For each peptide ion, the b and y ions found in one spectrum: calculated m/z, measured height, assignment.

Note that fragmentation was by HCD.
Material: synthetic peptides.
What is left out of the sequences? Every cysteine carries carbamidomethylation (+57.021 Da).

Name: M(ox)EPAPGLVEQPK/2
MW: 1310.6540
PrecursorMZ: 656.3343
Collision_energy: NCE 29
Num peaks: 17
147.113 1 y1+
244.166 16 y2+
277.085 57 b2+
372.224 5 y3+
374.138 12 b3+
434.250 100 y8++
445.175 15 b4+
469.769 6 y9++
501.267 10 y4+
518.295 33 y10++
600.335 9 y5+
713.419 3 y6+
770.441 7 y7+
867.493 72 y8+
938.531 8 y9+
1035.583 72 y10+
1164.626 2 y11+

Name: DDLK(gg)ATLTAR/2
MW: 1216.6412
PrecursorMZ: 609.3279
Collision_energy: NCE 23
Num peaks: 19
175.119 5 y1+
231.061 4 b2+
246.156 8 y2+
344.145 8 b3+
347.204 19 y3+
437.759 29 y7++
460.288 15 y4+
494.301 47 y8++
551.814 11 y9++
561.336 35 y5+
586.283 37 b4+
632.373 100 y6+
657.320 16 b5+
758.368 6 b6+
871.452 10 b7+
874.510 23 y7+
972.500 4 b8+
987.595 2 y8+
1043.537 3 b9+

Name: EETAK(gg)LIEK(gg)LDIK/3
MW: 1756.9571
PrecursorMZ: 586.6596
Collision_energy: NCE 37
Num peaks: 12
147.113 56 y1+
259.092 18 b2+
260.197 84 y2+
360.140 4 b3+
375.224 33 y3+
488.308 46 y4+
664.401 6 y9++
730.446 47 y5+
786.399 6 b6+
859.488 100 y6+
972.572 55 y7+
1085.656 29 y8+

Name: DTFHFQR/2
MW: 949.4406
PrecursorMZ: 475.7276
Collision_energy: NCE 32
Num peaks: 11
175.119 23 y1+
217.082 16 b2+
294.156 100 y4++
303.178 22 y2+
367.690 32 y5++
418.214 14 y6++
450.246 98 y3+
501.209 7 b4+
587.305 93 y4+
648.278 3 b5+
734.373 42 y5+

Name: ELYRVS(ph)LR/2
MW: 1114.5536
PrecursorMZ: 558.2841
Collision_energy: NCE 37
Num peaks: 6
175.119 100 y1+
243.134 23 b2+
288.203 44 y2+
455.201 4 y3+
562.298 20 b4+
661.367 7 b5+

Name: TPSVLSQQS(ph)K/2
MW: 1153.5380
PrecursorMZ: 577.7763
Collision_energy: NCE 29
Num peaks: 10
147.113 48 y1+
199.108 100 b2+
286.140 33 b3+
385.208 50 b4+
498.292 26 b5+
527.252 88 y9++
657.260 85 y5+
770.344 80 y6+
869.413 28 y7+
956.445 92 y8+

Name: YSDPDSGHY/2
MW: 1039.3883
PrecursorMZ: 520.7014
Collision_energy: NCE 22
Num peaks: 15
182.081 4 y1+
251.103 56 b2+
319.140 2 y2+
338.140 16 y6++
366.130 46 b3+
376.162 3 y3+
395.654 32 y7++
430.164 5 b8++
439.170 2 y8++
463.194 9 y4+
578.221 9 y5+
675.273 100 y6+
790.300 68 y7+
859.322 4 b8+
877.332 35 y8+

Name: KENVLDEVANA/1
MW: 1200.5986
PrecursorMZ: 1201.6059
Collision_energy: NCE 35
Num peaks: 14
204.098 4 y2+
258.145 26 b2+
275.135 3 y3+
372.188 27 b3+
374.203 2 y4+
471.256 65 b4+
503.246 2 y5+
584.340 86 b5+
699.367 100 b6+
731.357 2 y7+
828.410 85 b7+
927.478 79 b8+
998.515 44 b9+
1112.558 19 b10+

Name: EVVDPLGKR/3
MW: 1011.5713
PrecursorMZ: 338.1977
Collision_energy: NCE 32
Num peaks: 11
175.119 28 y1+
229.118 3 b2+
237.163 3 y4++
285.690 100 y5++
303.214 3 y2+
343.203 21 y6++
360.235 84 y3+
392.737 2 y7++
473.319 72 y4+
570.372 79 y5+
685.399 9 y6+

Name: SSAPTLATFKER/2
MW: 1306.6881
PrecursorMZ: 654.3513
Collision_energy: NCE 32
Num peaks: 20
175.071 7 b2+
175.119 8 y1+
246.108 3 b3+
304.162 3 y2+
343.161 1 b4+
376.208 2 y6++
432.257 5 y3+
432.751 8 y7++
444.209 1 b5+
483.274 8 y8++
531.801 100 y9++
567.319 20 y10++
579.325 11 y4+
610.835 2 y11++
680.373 30 y5+
751.410 55 y6+
864.494 32 y7+
965.541 29 y8+
1062.594 55 y9+
1133.631 6 y10+

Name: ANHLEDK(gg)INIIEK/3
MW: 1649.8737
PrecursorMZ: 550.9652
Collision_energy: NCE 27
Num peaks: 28
147.113 19 y1+
186.087 6 b2+
276.155 24 y2+
323.146 16 b3+
365.229 3 y6++
389.239 29 y3+
436.230 12 b4+
461.723 22 b7++
486.298 14 y7++
502.324 22 y4+
518.265 18 b8++
543.811 7 y8++
565.273 15 b5+
575.286 8 b9++
608.333 3 y9++
616.366 100 y5+
631.828 17 b10++
664.875 6 y10++
680.300 22 b6+
688.370 4 b11++
729.451 44 y6+
733.404 15 y11++
752.891 3 b12++
790.426 4 y12++
922.438 12 b7+
1035.522 4 b8+
1149.565 2 b9+
1215.658 1 y9+